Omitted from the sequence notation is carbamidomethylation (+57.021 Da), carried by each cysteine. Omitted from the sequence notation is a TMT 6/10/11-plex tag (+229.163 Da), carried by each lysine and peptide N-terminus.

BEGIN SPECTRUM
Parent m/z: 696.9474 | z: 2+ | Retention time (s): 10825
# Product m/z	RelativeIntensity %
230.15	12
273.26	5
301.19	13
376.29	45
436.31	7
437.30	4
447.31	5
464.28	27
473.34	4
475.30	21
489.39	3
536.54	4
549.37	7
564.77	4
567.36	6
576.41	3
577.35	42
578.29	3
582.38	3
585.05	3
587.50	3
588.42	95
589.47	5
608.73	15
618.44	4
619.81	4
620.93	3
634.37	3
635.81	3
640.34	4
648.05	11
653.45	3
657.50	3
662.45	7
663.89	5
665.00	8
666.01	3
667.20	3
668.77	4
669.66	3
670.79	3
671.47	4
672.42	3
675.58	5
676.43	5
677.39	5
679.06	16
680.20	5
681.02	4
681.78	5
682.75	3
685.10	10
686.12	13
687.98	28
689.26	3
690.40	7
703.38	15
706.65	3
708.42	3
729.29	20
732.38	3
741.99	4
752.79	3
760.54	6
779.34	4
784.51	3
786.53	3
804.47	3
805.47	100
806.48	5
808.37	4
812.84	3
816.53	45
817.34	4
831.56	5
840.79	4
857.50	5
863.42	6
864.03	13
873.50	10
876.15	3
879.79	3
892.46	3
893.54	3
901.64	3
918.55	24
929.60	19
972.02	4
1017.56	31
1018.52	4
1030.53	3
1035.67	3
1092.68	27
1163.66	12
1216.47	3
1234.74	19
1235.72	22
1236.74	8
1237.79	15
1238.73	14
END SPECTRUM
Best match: AYILN[Deamidated]LVK [99%]
Modified residues: deamidation on N5
Precursor error: +0.6 ppm
Matched intensity: 57%
Bond coverage: 7 of 7
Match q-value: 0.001
Species: Homo sapiens
Measured neutral mass: 1391.880 Da
Fragment ions:
y1	376.29
y2	475.30
y3	588.42
y4	703.38
y5	816.53
y6	929.60
y7	1092.68
b1	301.19
b2	464.28
b3	577.35
b4	690.40
b5	805.47
b6	918.55
b7	1017.56
a1	273.26
a2	436.31
a3	549.37
a4	662.45
prec-H2O++	687.98
b3 isotope	578.29
y3 isotope	589.47
b5 isotope	806.48
y5 isotope	817.34
b7 isotope	1018.52

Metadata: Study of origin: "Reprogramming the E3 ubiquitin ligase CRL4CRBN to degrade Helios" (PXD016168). Origin (species): Homo sapiens. Sample details: run type: fraction series; strain: Jurkat; material: cells; health: T-cell acute lymphoblastic leukemia cell line; time: 4 hours; tmt channels: vehicle (DMSO) x3, ALV1 1 µM, ALV2 1 µM; fraction: 5. The peptides result from digestion with trypsin. The fragmentation method was CID, and the measurements were made on Orbitrap Fusion Lumos. Low-resolution MS/MS; allow 0.5 m/z on fragment masses.